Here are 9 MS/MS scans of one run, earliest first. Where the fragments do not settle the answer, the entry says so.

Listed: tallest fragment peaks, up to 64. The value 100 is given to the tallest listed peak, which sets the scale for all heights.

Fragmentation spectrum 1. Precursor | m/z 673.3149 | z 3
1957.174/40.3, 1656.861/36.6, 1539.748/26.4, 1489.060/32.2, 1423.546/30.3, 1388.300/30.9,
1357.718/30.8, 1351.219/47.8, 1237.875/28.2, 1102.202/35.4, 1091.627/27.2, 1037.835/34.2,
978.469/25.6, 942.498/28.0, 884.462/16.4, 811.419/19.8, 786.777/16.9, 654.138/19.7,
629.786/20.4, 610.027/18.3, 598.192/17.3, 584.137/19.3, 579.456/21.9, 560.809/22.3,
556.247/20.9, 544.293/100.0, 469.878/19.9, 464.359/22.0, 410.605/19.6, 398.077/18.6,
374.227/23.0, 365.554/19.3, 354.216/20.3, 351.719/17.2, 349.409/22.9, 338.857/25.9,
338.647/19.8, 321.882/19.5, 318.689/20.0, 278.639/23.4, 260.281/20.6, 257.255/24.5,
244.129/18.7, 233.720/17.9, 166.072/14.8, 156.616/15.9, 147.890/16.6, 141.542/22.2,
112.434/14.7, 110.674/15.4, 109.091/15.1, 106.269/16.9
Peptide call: unknown
Precursor neutral mass: 2016.923 Da

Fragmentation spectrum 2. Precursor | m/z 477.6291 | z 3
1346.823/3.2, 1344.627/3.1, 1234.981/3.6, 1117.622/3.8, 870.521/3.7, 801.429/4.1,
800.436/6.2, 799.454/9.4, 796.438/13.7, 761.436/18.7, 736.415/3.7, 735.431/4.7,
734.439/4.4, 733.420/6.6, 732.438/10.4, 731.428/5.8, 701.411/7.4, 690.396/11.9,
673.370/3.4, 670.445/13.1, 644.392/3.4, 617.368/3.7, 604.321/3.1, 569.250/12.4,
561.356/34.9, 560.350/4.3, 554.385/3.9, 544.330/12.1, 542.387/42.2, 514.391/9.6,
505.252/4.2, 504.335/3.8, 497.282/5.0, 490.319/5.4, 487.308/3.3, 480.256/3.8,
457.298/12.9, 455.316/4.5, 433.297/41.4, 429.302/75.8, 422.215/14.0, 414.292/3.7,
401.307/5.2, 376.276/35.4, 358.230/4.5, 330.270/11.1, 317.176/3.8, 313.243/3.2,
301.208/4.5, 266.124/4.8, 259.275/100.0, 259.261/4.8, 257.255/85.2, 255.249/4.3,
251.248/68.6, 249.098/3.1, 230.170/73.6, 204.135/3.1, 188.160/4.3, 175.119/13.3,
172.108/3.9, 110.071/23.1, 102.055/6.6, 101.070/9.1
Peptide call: [+229.1629]-NISVNIQGK[+229.1629]
Estimated confidence: about even
Precursor neutral mass: 1429.865 Da
Matched peaks:
101.070: immonium Q
230.170: tag ion
376.276: y1
429.302: a2
433.297: y2
457.298: b2
544.330: b3
561.356: y3
870.521: b6

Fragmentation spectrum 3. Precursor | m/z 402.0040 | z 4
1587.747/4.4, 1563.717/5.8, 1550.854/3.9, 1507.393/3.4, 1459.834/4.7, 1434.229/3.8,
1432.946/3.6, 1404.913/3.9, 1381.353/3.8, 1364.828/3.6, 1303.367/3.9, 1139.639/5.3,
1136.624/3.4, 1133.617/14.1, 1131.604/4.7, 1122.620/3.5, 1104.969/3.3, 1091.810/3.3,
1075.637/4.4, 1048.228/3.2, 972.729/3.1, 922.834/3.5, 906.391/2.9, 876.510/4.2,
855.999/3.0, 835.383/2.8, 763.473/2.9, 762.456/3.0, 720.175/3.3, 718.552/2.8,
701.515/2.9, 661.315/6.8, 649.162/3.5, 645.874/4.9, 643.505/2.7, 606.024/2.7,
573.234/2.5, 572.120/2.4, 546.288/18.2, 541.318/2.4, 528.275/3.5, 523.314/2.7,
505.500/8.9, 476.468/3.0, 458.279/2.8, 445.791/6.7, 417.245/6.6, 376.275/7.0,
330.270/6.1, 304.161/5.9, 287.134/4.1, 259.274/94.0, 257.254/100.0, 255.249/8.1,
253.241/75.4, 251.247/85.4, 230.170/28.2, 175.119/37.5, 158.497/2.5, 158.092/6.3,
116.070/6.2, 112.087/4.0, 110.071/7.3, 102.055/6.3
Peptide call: [+229.1629]-K[+229.1629]K[+229.1629]DELER
Estimated confidence: highly likely
Theoretical neutral mass: 1603.9866 Da
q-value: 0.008
Precursor neutral mass: 1603.987 Da
Matched peaks:
102.055: immonium E
112.087: immonium R-NH3
158.092: y1-NH3
175.119: y1
230.170: tag ion
287.134: y2-NH3
304.161: y2
417.245: y3
528.275: y4-H2O
546.288: y4
661.315: y5

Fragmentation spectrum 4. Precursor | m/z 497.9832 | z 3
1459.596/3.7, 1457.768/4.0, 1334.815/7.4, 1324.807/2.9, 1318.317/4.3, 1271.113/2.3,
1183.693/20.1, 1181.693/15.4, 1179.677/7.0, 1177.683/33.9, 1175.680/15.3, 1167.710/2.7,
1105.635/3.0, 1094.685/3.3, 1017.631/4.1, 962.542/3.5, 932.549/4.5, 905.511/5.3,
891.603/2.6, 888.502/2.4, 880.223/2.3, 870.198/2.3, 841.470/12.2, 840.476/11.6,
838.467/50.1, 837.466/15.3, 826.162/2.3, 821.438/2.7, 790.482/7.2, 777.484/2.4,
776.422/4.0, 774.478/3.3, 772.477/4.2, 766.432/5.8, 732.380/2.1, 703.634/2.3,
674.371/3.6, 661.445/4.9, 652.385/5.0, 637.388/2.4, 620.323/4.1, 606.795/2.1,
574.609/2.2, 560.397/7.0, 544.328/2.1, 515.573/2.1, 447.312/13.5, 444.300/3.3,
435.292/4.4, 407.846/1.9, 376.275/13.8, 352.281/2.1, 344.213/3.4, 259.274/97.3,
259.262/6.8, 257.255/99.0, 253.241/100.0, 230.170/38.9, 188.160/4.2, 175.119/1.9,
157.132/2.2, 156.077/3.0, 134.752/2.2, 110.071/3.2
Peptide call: [+229.1629]-DK[+229.1629]ETLAK[+229.1629]
Estimated confidence: highly likely
Theoretical neutral mass: 1490.9277 Da
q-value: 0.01
Precursor neutral mass: 1490.928 Da
Matched peaks:
230.170: tag ion
376.275: y1
447.312: y2
560.397: y3
661.445: y4
772.477: y5-H2O
790.482: y5
932.549: b4

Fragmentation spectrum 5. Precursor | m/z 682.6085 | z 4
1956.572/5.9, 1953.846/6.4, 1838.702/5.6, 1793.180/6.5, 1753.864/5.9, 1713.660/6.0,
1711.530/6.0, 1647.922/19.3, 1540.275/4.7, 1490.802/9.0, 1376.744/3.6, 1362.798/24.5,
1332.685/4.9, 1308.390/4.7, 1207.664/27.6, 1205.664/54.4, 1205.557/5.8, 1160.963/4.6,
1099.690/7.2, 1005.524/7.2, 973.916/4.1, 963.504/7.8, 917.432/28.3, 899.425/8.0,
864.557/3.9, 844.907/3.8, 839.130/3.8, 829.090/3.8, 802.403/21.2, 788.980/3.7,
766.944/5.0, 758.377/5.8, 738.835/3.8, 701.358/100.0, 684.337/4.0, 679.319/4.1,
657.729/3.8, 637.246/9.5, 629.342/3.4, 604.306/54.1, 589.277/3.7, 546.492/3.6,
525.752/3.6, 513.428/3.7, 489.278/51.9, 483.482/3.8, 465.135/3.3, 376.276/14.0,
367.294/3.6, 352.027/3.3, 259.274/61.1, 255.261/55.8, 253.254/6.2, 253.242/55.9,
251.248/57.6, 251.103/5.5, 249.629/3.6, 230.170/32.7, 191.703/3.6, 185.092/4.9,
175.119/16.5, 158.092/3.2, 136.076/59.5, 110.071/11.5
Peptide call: [+229.1629]-RK[+229.1629]EINVYGNDYDTPDGTGVR
Estimated confidence: highly likely
Runners-up: [+229.1629]-RK[+229.1629]ELNVYGNDYDTPDGTGVR (less likely)
The sequence fits with Ile and with Leu.
Theoretical neutral mass: 2726.4030 Da
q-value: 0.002
Precursor neutral mass: 2726.405 Da
Matched peaks for the first candidate:
136.076: immonium Y
158.092: y1-NH3
175.119: y1
230.170: tag ion
489.278: y5
604.306: y6
684.337: y7-NH3
701.358: y7
766.944: b9(2+)
802.403: y8
899.425: y9-H2O
917.432: y9
963.504: b12(2+)
1005.524: b13-NH3(2+)
1099.690: b5
1647.922: b10

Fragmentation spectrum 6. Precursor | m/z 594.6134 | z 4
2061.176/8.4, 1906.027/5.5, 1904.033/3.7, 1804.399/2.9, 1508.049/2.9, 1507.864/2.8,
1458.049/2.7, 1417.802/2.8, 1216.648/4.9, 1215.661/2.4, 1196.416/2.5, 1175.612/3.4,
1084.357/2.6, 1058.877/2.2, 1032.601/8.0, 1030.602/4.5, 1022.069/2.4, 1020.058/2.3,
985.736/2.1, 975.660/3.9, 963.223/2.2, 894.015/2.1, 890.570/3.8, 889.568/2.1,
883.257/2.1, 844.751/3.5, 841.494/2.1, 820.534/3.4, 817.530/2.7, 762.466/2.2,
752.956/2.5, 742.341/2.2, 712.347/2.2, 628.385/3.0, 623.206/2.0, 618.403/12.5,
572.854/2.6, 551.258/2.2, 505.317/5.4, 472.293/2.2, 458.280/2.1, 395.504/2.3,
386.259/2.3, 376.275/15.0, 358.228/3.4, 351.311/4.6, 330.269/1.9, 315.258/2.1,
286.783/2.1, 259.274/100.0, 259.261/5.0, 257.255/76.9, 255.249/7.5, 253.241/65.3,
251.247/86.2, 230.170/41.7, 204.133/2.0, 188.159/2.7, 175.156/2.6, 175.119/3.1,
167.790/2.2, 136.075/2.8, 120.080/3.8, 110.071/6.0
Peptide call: [+229.1629]-QK[+229.1629]EENEIAK[+229.1629]LEK[+229.1629]
Estimated confidence: highly likely
Theoretical neutral mass: 2374.4243 Da
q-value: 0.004
Precursor neutral mass: 2374.424 Da
Matched peaks:
230.170: tag ion
358.228: b1
376.275: y1
505.317: y2
618.403: y3
975.660: y4
1216.648: b6

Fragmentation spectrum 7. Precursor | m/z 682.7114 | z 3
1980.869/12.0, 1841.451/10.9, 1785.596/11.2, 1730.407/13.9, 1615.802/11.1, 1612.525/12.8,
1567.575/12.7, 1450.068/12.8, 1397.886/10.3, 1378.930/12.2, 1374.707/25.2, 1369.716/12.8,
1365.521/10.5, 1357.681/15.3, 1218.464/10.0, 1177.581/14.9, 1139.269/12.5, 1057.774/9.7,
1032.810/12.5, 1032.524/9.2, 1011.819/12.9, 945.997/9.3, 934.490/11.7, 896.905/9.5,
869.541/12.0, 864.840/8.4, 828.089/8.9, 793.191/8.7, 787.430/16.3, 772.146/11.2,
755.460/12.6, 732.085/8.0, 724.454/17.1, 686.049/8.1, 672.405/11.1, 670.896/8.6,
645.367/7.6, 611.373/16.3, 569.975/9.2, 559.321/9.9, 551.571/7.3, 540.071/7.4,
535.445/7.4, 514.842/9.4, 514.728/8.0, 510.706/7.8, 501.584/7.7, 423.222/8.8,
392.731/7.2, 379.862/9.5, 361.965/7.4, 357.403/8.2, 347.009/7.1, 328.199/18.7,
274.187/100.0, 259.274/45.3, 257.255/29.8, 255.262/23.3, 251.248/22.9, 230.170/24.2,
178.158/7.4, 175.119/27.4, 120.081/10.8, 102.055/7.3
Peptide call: [+229.1629]-LRELQNEFDIIGDVR
Estimated confidence: highly likely
Theoretical neutral mass: 2045.1108 Da
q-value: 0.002
Precursor neutral mass: 2045.112 Da
Matched peaks:
102.055: immonium E
120.081: immonium F
175.119: y1
230.170: tag ion
274.187: y2
559.321: y5
611.373: b3-NH3
672.405: y6
724.454: b4-NH3
787.430: y7
869.541: b5
934.490: y8
1177.581: y10
1357.681: b9-NH3
1374.707: b9

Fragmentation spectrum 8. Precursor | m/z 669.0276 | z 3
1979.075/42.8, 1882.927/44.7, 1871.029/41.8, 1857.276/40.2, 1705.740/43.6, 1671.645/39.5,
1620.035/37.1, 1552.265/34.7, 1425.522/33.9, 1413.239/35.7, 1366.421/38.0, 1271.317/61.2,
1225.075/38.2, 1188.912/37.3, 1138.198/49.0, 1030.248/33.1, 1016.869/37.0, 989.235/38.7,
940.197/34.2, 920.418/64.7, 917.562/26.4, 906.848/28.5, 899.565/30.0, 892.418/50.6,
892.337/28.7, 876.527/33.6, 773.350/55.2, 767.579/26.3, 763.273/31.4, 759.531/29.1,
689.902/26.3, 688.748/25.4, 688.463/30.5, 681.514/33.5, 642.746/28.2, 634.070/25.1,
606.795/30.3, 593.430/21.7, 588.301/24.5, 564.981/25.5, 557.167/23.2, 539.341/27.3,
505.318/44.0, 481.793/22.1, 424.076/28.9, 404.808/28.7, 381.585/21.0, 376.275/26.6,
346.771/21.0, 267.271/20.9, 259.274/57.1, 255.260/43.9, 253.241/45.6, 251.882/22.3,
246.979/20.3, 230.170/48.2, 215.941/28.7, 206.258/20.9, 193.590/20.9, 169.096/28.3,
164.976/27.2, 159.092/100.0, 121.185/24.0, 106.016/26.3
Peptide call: [+229.1629]-SDPDEFWPALLEK[+229.1629]
Estimated confidence: more likely than not
Precursor neutral mass: 2004.061 Da
Matched peaks:
159.092: immonium W
230.170: tag ion
376.275: y1
505.318: y2
773.350: b5
892.418: a6
920.418: b6

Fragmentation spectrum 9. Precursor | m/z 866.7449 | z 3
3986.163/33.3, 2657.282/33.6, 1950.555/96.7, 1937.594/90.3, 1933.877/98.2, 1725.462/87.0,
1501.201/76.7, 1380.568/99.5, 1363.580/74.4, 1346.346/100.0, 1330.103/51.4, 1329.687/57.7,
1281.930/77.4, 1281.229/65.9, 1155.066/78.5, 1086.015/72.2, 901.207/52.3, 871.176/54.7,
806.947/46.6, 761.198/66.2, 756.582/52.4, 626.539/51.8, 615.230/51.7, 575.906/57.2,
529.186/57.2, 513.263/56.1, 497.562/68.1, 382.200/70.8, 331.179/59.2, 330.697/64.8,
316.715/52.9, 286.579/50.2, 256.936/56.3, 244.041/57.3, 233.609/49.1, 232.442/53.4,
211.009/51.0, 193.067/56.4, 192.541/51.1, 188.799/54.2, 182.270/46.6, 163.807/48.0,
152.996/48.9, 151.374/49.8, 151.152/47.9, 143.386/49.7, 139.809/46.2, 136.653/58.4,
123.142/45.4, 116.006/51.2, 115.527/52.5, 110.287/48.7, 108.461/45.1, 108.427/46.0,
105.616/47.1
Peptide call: unidentified
Precursor neutral mass: 2597.213 Da

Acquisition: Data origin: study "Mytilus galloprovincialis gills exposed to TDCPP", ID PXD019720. Origin (species): Mytilus galloprovincialis. Sample conditions: run type: fraction series; material: gills; mixed conditions: control, solvent control (acetone) and TDCPP 10 µg/L at 7 and 28 days; extract: high pH reversed-phase peptide fraction; fraction: fraction 4. The proteins underwent trypsin digestion. For these measurements the instrument was LTQ Orbitrap Elite.